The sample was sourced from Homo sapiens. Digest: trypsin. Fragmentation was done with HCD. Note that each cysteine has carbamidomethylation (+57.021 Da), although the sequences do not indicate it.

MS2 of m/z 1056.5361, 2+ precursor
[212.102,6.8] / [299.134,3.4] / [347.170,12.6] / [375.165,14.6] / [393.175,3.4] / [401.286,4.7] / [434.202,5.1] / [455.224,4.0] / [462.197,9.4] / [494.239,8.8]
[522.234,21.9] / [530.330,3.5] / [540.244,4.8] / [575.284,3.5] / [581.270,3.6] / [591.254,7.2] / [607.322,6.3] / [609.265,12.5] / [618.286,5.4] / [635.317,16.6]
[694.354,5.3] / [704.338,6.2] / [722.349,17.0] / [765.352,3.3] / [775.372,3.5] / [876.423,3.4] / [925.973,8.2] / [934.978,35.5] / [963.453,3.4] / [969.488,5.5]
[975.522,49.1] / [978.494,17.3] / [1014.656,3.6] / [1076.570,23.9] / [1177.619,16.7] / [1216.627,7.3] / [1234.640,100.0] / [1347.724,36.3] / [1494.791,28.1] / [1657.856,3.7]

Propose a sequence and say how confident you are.
#1 [+43.0058]-LSPGGYFIGTTPNSFELIR	99%

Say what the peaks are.
y11 = 1234.640 | y8 = 975.522 | y12 = 1347.724 | y17^2 = 934.978 | y13 = 1494.791 | y9 = 1076.570 | PGGYF internal = 522.234 | y18^2 = 978.494 | y10 = 1177.619 | PGGYFI internal = 635.317 | PGGY internal = 375.165 | y17-H2O^2 = 925.973 | y11-H2O = 1216.627 | PN internal = 212.102 | y18-H2O^2 = 969.488 | b6 = 618.286 | y3 = 401.286 | b5 = 455.224 | y14 = 1657.856 | y4 = 530.330 | PNS internal = 299.134 | b7 = 765.352